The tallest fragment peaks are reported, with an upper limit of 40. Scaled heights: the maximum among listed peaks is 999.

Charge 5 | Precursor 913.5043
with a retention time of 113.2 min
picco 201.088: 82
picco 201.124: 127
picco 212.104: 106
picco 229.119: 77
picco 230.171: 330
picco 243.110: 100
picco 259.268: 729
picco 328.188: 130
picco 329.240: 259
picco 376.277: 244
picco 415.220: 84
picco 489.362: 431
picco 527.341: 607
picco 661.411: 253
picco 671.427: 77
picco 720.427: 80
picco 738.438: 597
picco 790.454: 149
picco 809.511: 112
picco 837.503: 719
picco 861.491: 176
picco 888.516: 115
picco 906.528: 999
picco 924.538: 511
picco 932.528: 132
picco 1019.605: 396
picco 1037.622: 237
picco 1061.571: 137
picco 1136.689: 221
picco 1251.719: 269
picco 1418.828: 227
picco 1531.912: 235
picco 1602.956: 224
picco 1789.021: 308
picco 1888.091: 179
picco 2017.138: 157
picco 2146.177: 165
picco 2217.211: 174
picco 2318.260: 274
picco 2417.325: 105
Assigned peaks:
376.277: y1 +K(+229.16)
489.362: y2 +L
661.411: y4 +GD
790.454: y5 +E
861.491: y6 +A
932.528: y7 +A
1061.571: y8 +E
1418.828: y9 +K(+229.16)
1531.912: y10 +L
1602.956: y11 +A
329.240: b1 +(+229.16)-V
527.341: b3 +PT
738.438: b5 +PN
837.503: b6 +V
924.538: b7 +S
1037.622: b8 +L
1136.689: b9 +V
1251.719: b10 +D
720.427: b5-H2O
906.528: b7-H2O
1019.605: b8-H2O
809.511: a6
201.088: int. AE
201.124: int. SL
212.104: int. PN
229.119: int. DL
243.110: int. NQ
328.188: int. LVD
415.220: int. SLVD
671.427: int. ALK(+229.16)E
230.171: intact tag
Likeliest peptide: (+229.16)-VPTPNVSLVDLVAELNQEVTAEEVNAALK(+229.16)EAAEGDLK(+229.16)
Confidence in the match: 0.99
Mods: a TMT 6/10/11-plex tag on the N-terminus, a TMT 6/10/11-plex tag on K29 and a TMT 6/10/11-plex tag on K37
Calculated mass: 4562.4940 Da
Precursor error: -1.9 ppm
Bonds covered: 18 of 36
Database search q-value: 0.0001
Protein's organism: Bacillus subtilis
Order not shown by the fragments: P2-T3, P4-N5, L11-A26, G34-D35

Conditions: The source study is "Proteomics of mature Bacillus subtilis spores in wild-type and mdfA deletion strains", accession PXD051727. organism=Bacillus subtilis PY79. The sample was digested using trypsin. Measurements were performed with Orbitrap Fusion as the instrument.